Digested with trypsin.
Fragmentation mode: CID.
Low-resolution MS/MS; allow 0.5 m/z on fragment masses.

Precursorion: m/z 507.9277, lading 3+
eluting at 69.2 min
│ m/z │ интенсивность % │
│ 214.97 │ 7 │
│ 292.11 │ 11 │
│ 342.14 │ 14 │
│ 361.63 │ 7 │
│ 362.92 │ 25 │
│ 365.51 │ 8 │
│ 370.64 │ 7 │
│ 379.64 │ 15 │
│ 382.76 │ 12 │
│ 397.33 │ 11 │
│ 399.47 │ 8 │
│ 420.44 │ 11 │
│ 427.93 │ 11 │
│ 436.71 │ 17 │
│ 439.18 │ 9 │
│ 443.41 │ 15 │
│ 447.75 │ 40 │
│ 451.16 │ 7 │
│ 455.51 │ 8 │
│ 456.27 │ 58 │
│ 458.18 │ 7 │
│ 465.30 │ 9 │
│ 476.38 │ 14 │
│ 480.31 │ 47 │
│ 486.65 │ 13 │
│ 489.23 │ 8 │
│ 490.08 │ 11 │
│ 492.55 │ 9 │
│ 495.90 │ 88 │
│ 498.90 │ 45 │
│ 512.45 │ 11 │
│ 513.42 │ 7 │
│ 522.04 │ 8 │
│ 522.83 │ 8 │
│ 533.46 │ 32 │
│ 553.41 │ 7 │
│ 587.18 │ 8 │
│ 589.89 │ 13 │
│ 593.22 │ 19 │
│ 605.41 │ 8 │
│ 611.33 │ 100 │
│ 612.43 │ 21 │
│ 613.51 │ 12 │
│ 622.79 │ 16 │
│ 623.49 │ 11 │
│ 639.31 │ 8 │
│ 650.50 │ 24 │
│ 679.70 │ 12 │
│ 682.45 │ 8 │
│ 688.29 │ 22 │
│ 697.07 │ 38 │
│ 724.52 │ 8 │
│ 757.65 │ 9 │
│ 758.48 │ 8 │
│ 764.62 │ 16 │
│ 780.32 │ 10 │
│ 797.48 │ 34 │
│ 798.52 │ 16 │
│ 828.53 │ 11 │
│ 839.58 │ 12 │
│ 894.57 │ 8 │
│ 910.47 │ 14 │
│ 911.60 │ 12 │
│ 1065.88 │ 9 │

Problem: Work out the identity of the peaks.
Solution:
m/z 480.31: y4
m/z 650.50: y6
m/z 764.62: y7
m/z 382.76: y7²⁺
m/z 456.27: y8²⁺
m/z 697.07: y13²⁺
m/z 512.45: b5
m/z 611.33: b6
m/z 379.64: b7²⁺
m/z 436.71: b8²⁺
m/z 522.04: b10²⁺
m/z 894.57: y8-NH3
m/z 370.64: b7-H2O²⁺
m/z 427.93: b8-H2O²⁺
m/z 465.30: b9²⁺ or y13³⁺
m/z 612.43: b6 13C

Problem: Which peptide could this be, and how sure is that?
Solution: EHASSVFNGIGYIK
How sure: confident, 99%

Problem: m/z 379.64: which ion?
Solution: At m/z 379.64: b7²⁺, corresponding to the first 7 residues (EHASSVF), charge 2+.

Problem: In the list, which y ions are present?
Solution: y4, y6, y7, y8 and y13.

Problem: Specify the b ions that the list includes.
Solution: b5, b6, b7, b8 and b10.

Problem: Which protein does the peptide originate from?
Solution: FeS assembly protein SufD (sufD, A0A0H3KFA1), residues 322 to 335.